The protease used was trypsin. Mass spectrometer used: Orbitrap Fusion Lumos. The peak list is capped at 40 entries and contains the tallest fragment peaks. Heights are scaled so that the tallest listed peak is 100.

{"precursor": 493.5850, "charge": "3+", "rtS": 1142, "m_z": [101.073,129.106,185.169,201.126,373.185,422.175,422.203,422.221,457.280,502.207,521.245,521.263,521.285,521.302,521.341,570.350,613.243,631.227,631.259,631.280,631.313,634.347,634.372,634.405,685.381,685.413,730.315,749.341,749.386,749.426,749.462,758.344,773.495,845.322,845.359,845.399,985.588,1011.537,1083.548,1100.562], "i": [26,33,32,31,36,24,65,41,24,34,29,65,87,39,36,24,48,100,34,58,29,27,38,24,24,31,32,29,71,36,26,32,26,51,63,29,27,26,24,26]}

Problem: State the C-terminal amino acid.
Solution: Lysine, K.

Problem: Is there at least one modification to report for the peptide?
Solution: Yes, it carries oxidation on M10.

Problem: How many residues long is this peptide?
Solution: Residue count: 12.

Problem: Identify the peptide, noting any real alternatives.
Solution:
1. DKEEEVDLVM[Oxidation]QK | 99%

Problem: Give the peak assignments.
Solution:
| m/z | ion |
|---|---|
| 101.073 | Imm-Q |
| 129.106 | y1-H2O |
| 373.185 | b3 |
| 422.203 | y3 |
| 457.280 | y4-CH4SO |
| 502.207 | b4 |
| 521.285 | y4 |
| 613.243 | b5-H2O |
| 631.259 | b5 |
| 634.347 | y5 |
| 685.381 | y6-CH4SO |
| 730.315 | b6 |
| 749.386 | y6 |
| 845.359 | b7 |